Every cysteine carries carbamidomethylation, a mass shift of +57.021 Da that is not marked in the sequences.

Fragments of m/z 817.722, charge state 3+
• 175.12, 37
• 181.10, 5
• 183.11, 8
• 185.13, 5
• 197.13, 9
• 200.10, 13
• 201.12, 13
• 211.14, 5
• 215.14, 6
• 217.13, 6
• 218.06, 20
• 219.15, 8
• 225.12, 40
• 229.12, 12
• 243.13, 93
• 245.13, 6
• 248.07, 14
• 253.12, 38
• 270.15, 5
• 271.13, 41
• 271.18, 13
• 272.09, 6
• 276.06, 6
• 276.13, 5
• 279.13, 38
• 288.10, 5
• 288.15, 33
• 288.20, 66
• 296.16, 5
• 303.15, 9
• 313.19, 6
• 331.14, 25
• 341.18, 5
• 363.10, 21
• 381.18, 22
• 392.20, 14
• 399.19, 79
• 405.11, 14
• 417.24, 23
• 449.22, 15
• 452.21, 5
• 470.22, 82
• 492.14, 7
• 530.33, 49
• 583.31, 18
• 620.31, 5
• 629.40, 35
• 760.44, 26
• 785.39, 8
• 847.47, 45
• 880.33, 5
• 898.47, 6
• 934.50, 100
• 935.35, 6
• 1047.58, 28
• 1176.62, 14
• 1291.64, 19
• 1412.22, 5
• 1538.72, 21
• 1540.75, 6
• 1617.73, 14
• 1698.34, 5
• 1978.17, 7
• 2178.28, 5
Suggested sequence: (ac)-DLQAICGISCDELSSMVLELR
How sure: 0.99
PTMs: acetylation on the N-terminus; Monoisotopic mass: 2450.1491 Da; Bonds covered: 16 of 20; Precursor neutral mass: 2450.144 Da; Order taken from the database: D1-L2, C6-I8, S9-C10
Assigned peaks: y1 175.12 | int. IS-H2O 183.11 | int. AI 185.13 | int. QA 200.10 | int. IS 201.12 | int. CG 218.06 | a2 243.13 | int. SC 248.07 | b2-H2O 253.12 | int. LSS-H2O 270.15 | b2 271.13 | y2-NH3 271.18 | int. CD 276.06 | int. LSS 288.15 | y2 288.20 | int. LQA 313.19 | int. ICG 331.14 | int. SCD 363.10 | b3-H2O 381.18 | b3 399.19 | int. CDE 405.11 | y3 417.24 | b4-H2O 452.21 | b4 470.22 | y4 530.33 | b5 583.31 | y5 629.40 | y6 760.44 | y7 847.47 | y8 934.50 | y9 1047.58 | y10 1176.62 | y11 1291.64 | y13 1538.72

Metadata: The sample derives from Homo sapiens. The sample: health: Merkel cell carcinoma; material: extracellular vesicles (exosomes) from cell culture; strain: MCC13. The peptides result from digestion with trypsin. Fragmentation = HCD.